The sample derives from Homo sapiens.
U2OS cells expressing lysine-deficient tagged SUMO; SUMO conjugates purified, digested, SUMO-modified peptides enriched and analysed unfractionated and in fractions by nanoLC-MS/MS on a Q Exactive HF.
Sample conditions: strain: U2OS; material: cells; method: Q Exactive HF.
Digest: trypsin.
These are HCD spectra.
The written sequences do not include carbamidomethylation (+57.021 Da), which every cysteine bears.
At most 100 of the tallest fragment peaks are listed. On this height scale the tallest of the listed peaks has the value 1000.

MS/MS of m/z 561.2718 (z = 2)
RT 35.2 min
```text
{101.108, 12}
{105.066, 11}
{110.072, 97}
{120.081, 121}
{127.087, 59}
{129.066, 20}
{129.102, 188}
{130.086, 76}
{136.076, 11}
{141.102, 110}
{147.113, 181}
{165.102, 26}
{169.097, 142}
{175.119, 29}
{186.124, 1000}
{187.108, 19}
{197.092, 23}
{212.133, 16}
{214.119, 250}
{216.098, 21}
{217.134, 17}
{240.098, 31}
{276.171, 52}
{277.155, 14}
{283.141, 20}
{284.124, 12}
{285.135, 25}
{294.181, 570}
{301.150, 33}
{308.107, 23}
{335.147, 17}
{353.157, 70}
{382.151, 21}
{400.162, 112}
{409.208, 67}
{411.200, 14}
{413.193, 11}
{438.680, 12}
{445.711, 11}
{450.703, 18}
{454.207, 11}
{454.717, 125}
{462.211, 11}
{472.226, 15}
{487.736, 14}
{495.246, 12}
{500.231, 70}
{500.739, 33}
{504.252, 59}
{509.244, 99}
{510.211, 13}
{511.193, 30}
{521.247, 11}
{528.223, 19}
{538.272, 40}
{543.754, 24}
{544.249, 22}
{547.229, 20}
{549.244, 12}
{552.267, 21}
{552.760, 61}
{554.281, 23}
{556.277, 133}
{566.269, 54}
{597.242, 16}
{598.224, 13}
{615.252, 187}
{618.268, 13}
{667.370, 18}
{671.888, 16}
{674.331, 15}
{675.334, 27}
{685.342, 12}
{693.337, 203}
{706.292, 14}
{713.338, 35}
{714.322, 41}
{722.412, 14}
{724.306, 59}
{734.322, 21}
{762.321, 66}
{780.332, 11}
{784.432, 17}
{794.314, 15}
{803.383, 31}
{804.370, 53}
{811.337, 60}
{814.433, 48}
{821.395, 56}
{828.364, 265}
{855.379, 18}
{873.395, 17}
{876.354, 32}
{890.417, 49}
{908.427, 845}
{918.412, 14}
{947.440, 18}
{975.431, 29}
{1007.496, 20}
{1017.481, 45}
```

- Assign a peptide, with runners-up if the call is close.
  NVSQHFDFK
Reliability: very high, 99%

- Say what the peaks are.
  101.108	imm(K)
110.072	imm(H)
120.081	imm(F)
129.102	y1-H2O
130.086	y1-NH3
147.113	y1
169.097	internal VS-H2O
186.124	a2
187.108	internal VS
197.092	b2-NH3
214.119	b2
216.098	internal SQ
276.171	y2-H2O
277.155	y2-NH3
283.141	b3-H2O
284.124	b3-NH3
285.135	internal HF
294.181	y2
301.150	b3
335.147	internal SQH-H2O
353.157	internal SQH
400.162	internal HFD
409.208	y3
411.200	y6++
413.193	internal QHF
445.711	y7-H2O++
454.717	y7++
495.246	y8-H2O++
504.252	y8++
528.223	internal QHFD
538.272	a5
547.229	internal HFDF
549.244	b5-NH3
552.267	p-H2O++
552.760	p-NH3++
556.277	y4
566.269	b5
685.342	a6
693.337	y5
713.338	b6
803.383	y6-H2O
804.370	y6-NH3
811.337	b7-NH3
821.395	y6
828.364	b7
890.417	y7-H2O
908.427	y7
947.440	a8
975.431	b8
1007.496	y8